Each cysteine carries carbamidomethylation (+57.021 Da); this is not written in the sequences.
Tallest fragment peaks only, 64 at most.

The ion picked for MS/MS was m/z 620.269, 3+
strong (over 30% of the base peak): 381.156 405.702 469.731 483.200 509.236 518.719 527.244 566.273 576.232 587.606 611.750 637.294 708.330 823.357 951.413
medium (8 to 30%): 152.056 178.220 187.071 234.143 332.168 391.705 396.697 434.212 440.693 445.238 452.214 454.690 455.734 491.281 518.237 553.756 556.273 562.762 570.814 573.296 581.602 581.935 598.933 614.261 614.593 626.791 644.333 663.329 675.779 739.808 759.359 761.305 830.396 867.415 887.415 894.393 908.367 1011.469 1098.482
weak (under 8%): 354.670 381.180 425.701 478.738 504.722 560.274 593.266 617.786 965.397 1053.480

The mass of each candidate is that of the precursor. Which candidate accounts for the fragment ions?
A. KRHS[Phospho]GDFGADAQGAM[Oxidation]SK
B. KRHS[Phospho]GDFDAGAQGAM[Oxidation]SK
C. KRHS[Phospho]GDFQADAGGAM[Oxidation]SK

Final answer: A, KRHS[Phospho]GDFGADAQGAM[Oxidation]SK. b and y ions with a match: 22 for A, 17 for B and 17 for C.

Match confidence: confident
Peak assignments:
int AD 187.07
y2 234.14
b6-H3PO4(2+) 332.17
y7(2+) 354.67
b6(2+) 381.16
y3 381.18
b7-H3PO4(2+) 405.70
y5-CH4SO 445.24
y4 452.21
b7(2+) 454.69
b9-H3PO4(2+) 469.73
b8(2+) 483.20
b4-H3PO4 491.28
y5 509.24
b9(2+) 518.72
b10-H3PO4(2+) 527.24
b11-H3PO4(2+) 562.76
y6-CH4SO 573.30
b10(2+) 576.23
precursor-H3PO4(3+) 587.61
precursor-CH4SO(3+) 598.93
b11(2+) 611.75
precursor-H2O(3+) 614.26
precursor-NH3(3+) 614.59
b12-H3PO4(2+) 626.79
y6 637.29
y7-CH4SO 644.33
b6-H3PO4 663.33
b12(2+) 675.78
y7 708.33
b14(2+) 739.81
y8-CH4SO 759.36
b6 761.31
y8 823.36
y9-CH4SO 830.40
b8-H3PO4 867.42
y10-CH4SO 887.42
y9 894.39
b7 908.37
y10 951.41
b8 965.40
b10-H3PO4 1053.48
y11 1098.48